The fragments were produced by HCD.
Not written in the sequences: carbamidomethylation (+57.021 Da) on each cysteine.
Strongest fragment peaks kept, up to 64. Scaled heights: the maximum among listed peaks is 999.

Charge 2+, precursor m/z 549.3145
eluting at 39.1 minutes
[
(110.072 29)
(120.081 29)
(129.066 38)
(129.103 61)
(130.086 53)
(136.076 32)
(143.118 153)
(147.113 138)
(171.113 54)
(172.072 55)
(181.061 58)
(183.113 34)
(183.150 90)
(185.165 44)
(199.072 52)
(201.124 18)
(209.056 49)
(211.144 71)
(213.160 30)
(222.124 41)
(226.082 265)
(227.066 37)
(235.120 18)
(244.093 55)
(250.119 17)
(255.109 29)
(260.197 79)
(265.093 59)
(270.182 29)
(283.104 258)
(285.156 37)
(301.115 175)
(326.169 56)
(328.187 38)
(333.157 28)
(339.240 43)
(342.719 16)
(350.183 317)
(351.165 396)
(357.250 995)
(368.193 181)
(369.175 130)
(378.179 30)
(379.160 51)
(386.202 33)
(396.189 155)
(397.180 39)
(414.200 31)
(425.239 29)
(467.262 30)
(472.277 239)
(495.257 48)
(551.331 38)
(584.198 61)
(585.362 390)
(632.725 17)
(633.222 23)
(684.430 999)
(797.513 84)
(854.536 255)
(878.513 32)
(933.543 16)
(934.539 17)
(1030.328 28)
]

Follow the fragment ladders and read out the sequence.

From precursor m/z 549.3145 and charge 2+, the neutral mass comes to 1096.614 Da.

y-ion ladder, read starting at the C-terminus, from H2O plus a proton (19.018):
y1 147.113: +128.095 = K
y2 260.197: +113.084 = L/I
y3 357.250: +97.053 = P
y4 472.277: +115.027 = D
y5 585.362: +113.085 = L/I
y6 684.430: +99.068 = V
y7 797.513: +113.083 = L/I
y8 854.536: +57.023 = G
MH+ minus the last y ion: 243.09 = a gap (could be D + Q, or E + N, or G + W, in either order)

b ladder, read from the N-terminal end, beginning with a proton (1.007):
b2 244.093: +243.086 = a gap (could be D + Q, or E + N, or G + W, in either order)
b3 301.115: +57.022 = G
b4 414.200: +113.085 = L/I

That gives [243.086 Da]GLVLDPLK; these steps do not settle the rest. Mass does not tell L from I, so L stands for either.

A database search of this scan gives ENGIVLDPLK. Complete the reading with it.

EN accounts for the 243.086 gap (calc. 243.086).
The whole peptide comes to 1096.613 Da, against 1096.614 measured.

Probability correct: 0.99
What each peak is: {"y_1-H2O": 129.103, "y_1-NH3": 130.086, "GI-CO internal": 143.118, "y_1": 147.113, "GI internal": 171.113, "NG internal": 172.072, "PL-CO internal": 183.150, "IV-CO internal": 185.165, "PL internal": 211.144, "IV internal": 213.160, "b_2-H2O": 226.082, "b_2-NH3": 227.066, "b_2": 244.093, "y_2": 260.197, "GIV internal": 270.182, "b_3-H2O": 283.104, "NGI internal": 285.156, "b_3": 301.115, "LDP internal": 326.169, "VLD internal": 328.187, "y_3-H2O": 339.240, "y_6^2": 342.719, "y_3": 357.250, "a_4": 386.202, "b_4-H2O": 396.189, "b_4": 414.200, "VLDP internal": 425.239, "y_4": 472.277, "b_5-H2O": 495.257, "y_5": 585.362, "y_6": 684.430, "y_7": 797.513, "y_8": 854.536}